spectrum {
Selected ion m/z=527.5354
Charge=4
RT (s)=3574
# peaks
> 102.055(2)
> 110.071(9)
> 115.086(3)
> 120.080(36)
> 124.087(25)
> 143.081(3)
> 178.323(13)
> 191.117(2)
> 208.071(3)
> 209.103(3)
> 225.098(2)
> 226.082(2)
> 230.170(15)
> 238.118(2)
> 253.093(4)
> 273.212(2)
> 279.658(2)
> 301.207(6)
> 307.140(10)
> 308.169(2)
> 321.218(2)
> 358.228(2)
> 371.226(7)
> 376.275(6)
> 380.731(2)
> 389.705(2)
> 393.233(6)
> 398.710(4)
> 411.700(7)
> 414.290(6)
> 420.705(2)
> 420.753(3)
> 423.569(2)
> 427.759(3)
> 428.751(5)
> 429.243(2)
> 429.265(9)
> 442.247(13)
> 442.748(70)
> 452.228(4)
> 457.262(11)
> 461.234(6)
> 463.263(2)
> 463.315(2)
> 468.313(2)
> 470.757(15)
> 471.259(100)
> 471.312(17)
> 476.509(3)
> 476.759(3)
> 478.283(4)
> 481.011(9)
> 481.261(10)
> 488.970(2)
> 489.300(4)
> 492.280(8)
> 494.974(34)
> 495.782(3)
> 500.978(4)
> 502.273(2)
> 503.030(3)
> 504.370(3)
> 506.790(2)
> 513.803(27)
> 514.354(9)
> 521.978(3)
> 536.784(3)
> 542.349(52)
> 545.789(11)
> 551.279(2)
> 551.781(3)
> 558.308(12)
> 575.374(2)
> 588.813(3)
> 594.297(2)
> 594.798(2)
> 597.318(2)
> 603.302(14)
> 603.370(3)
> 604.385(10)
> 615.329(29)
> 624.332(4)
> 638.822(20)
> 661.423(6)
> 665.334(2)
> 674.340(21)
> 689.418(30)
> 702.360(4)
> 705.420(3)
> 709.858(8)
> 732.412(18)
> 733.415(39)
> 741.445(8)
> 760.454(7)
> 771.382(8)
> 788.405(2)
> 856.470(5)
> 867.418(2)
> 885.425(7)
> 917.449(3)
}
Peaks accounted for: y1 +K[TMT6plex] 376.275 | y2 +K[Succinyl] 604.385 | y3 +H 741.445 | y3²⁺ 371.226 | y4 +D 856.470 | y5²⁺ +F 502.273 | y6²⁺ +S 545.789 | y7²⁺ +D 603.302 | y8²⁺ +A 638.822 | y9²⁺ +A 674.340 | y10²⁺ +A 709.858 | b1 +[TMT6plex]-A 301.207 | b2 +I 414.290 | b3 +G 471.312 | b4 +A 542.349 | b5 +F 689.418 | b6 +A 760.454 | y6-H2O²⁺ 536.784 | y7-H2O²⁺ 594.297 | y9-H2O²⁺ 665.334 | a1 273.212 | a4 514.354 | a5 661.423 | imm H 110.071 | imm F 120.080 | whole tag 230.170 | y7-H2O²⁺ iso1 594.798
Plausible peptides:
1) [TMT6plex]-AIGAFAAADSFDHK[Succinyl]K[TMT6plex] | 0.90
PTMs: a TMT 6/10/11-plex tag on the N-terminus, succinylation on K14 and a TMT 6/10/11-plex tag on K15
Share of listed intensity explained: 34%
Taxon: Mus musculus
Precursor neutral mass: 2106.112 Da
Stretches of unproven order: none

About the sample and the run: Sampled organism(s): Mus musculus. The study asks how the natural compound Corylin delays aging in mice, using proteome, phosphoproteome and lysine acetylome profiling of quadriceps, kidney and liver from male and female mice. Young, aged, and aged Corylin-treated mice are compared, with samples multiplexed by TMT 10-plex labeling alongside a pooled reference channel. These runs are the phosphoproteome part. Experimental condition: strain: C57BL/6J; material: quadriceps muscle; extract: TiO2 phosphopeptide enrichment (acetyl-lysine flow-through); sex: female; mixed groups: young, aged, aged + Corylin, pooled reference. Enzyme: trypsin. Measurements were performed with Orbitrap Fusion Lumos as the instrument.